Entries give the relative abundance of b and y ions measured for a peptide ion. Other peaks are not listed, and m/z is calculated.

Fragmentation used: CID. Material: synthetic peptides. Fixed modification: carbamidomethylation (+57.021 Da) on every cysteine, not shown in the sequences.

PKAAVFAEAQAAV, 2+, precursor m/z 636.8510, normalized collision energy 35
189.12	2	y2
226.15	4	b2
260.16	2	y3
297.19	3	b3
343.21	1	b7^2
368.23	5	b4
388.22	2	y4
407.73	2	b8^2
443.25	4	b9^2
459.26	5	y5
467.30	27	b5
507.27	11	b10^2
542.79	40	b11^2
578.31	100	b12^2
588.30	7	y6
614.37	38	b6
659.34	4	y7
685.40	20	b7
806.40	10	y8
814.45	18	b8
885.48	10	b9
905.47	3	y9
1013.54	14	b10
1047.55	1	y11
1084.58	13	b11
1155.62	3	b12

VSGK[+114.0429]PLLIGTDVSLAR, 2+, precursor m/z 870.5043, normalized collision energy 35
446.27	4	y4
486.27	29	b4
545.34	7	y5
627.87	4	y12^2
660.37	4	y6
696.40	6	b6
748.94	5	y13^2
761.42	5	y7
777.45	10	y14^2
809.49	17	b7
818.44	49	y8
820.97	4	y15^2
922.57	30	b8
931.52	28	y9
979.59	2	b9
1044.60	11	y10
1080.64	2	b10
1157.69	2	y11
1195.67	3	b11
1254.74	100	y12
1294.74	4	b12
1494.85	1	b14
1565.89	1	b15

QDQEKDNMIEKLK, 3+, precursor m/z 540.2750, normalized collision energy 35
244.09	6	b2
260.20	6	y2
315.71	19	y5^2
381.23	12	y6^2
388.29	19	y3
429.68	12	b7^2
438.25	100	y7^2
495.77	25	y8^2
501.19	6	b4
517.33	100	y4
551.75	12	b9^2
559.82	25	y9^2
616.27	12	b10^2
624.34	25	y10^2
630.42	94	y5
680.31	38	b11^2
688.37	38	y11^2
736.86	69	b12^2
744.32	12	b6
745.88	25	y12^2
761.46	12	y6

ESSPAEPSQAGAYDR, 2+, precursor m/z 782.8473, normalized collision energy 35
290.15	1	y2
453.21	5	y3
472.20	1	b5
524.25	2	y4
547.25	2	y10^2
581.27	8	y5
582.77	1	y11^2
601.25	12	b6
631.29	42	y12^2
652.30	7	y6
674.81	15	y13^2
867.40	2	y8
913.39	2	b9
964.45	100	y9
984.43	3	b10
1093.49	11	y10
1112.49	2	b12
1164.53	1	y11
1261.58	4	y12
1390.58	1	b14

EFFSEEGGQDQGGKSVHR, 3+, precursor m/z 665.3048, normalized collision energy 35
249.64	4	y4^2
277.12	6	b2
312.18	2	y2
342.20	1	y6^2
370.71	4	y7^2
411.25	2	y3
424.19	3	b3
434.74	9	y8^2
492.25	10	y9^2
498.28	4	y4
511.22	1	b4
556.28	5	y10^2
584.79	25	y11^2
613.31	100	y12^2
640.26	2	b5
677.83	45	y13^2
740.42	2	y7
742.35	47	y14^2
769.30	5	b6
785.86	64	y15^2
826.33	2	b7
859.40	51	y16^2
868.47	2	y8
910.40	3	b17^2

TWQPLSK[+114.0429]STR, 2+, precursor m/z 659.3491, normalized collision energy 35
276.17	1	y2
288.13	20	b2
363.20	5	y3
416.19	11	b3
451.76	3	y7^2
515.79	16	y8^2
605.34	4	y4
608.83	4	y9^2
626.33	3	b5
692.37	9	y5
713.36	2	b6
805.45	2	y6
902.51	100	y7
955.50	2	b7
1030.56	19	y8

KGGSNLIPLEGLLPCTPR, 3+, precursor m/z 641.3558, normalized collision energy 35
272.17	1	y2
315.66	18	y5^2
372.20	4	y6^2
373.22	2	y3
428.74	2	y7^2
505.29	3	b10^2
521.77	6	y9^2
533.25	10	y4
557.30	5	b6
590.34	39	b12^2
626.84	9	y11^2
630.30	100	y5
646.88	2	b13^2
670.39	18	b7
695.41	1	b14^2
743.39	11	y6
775.42	1	b15^2
825.95	3	b16^2
840.46	2	y15^2
856.47	1	y7
880.53	2	b9
913.49	3	y8
1009.57	2	b10
1066.59	5	b11
1179.67	6	b12
1292.76	5	b13

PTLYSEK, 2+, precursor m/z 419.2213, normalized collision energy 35
147.11	4	y1
199.11	21	b2
276.16	1	y2
312.19	4	b3
363.19	8	y3
475.26	4	b4
526.25	32	y4
562.29	1	b5
639.33	100	y5
691.33	5	b6
740.38	57	y6

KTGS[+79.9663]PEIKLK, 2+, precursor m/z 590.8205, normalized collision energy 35
230.15	8	b2
260.20	15	y2
276.11	6	b5^2
287.17	5	b3
315.71	5	y5^2
340.64	4	b6^2
364.24	12	y6^2
388.29	57	y3
397.18	7	b7^2
447.74	11	y7^2
454.17	8	b4
461.23	15	b8^2
476.25	12	y8^2
501.38	41	y4
517.77	31	b9^2
526.77	57	y9^2
630.42	2	y5
680.27	19	b6
727.47	100	y6
793.35	23	b7
894.47	5	y7
921.44	16	b8
951.49	9	y8
1034.53	23	b9
1052.54	26	y9

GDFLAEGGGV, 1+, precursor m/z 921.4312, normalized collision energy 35
289.15	1	y4
320.12	2	b3
418.19	24	y5
433.21	6	b4
489.23	32	y6
504.25	18	b5
602.31	14	y7
633.29	80	b6
690.31	38	b7
747.33	78	b8
749.38	12	y8
804.35	100	b9